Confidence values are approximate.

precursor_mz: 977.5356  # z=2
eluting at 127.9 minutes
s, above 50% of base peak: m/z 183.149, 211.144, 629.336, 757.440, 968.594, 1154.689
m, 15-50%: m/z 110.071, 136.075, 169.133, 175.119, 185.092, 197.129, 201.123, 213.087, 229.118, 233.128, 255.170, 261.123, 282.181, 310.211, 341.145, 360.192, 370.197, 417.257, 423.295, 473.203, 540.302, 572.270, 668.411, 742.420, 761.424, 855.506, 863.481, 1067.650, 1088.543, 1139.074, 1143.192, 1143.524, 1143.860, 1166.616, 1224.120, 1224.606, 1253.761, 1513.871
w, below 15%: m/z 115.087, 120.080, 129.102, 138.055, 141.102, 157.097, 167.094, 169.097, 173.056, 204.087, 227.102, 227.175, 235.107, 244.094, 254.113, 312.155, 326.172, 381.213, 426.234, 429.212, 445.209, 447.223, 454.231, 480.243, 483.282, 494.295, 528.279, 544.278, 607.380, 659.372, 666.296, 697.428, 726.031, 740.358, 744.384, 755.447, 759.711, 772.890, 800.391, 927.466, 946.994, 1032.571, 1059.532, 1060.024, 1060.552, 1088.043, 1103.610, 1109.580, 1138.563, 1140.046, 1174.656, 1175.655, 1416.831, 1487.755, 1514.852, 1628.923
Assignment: DLPDPYVSVLLLPDKNR (prob. 99%)
Mods: none
Molecular formula: C89H144N22O27
Calculated monoisotopic mass: 1953.0571 Da
Error: -0.2 ppm
Matched intensity: 40%
Bonds covered: 13 of 16
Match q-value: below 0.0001
Protein's organism: Mus musculus
Precursor neutral mass: 1953.057 Da
Residues the ladder does not order: D1-L2, P13-D14, K15-N16
Peak identities: [(136.075, "Imm-Y"), (175.119, "y1"), (201.123, "a2"), (229.118, "b2"), (326.172, "b3"), (360.192, "int(PYV)"), (417.257, "y3"), (447.223, "int(PYVS)"), (473.203, "int(PDPY)"), (572.270, "int(PDPYV)"), (629.336, "y5"), (659.372, "int(PYVSVL)"), (742.420, "y6"), (757.440, "y13++"), (800.391, "b7"), (855.506, "y7"), (863.481, "y15++"), (968.594, "y8"), (1067.650, "y9"), (1154.689, "y10"), (1253.761, "y11"), (1416.831, "y12"), (1513.871, "y13")]

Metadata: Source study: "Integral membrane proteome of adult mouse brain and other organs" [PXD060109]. Organism: Mus musculus. Recorded for this sample: genotype: wild type; material: lung; extract: integral membrane fraction (carbonate-extracted); time: adult. The proteins had been digested by trypsin.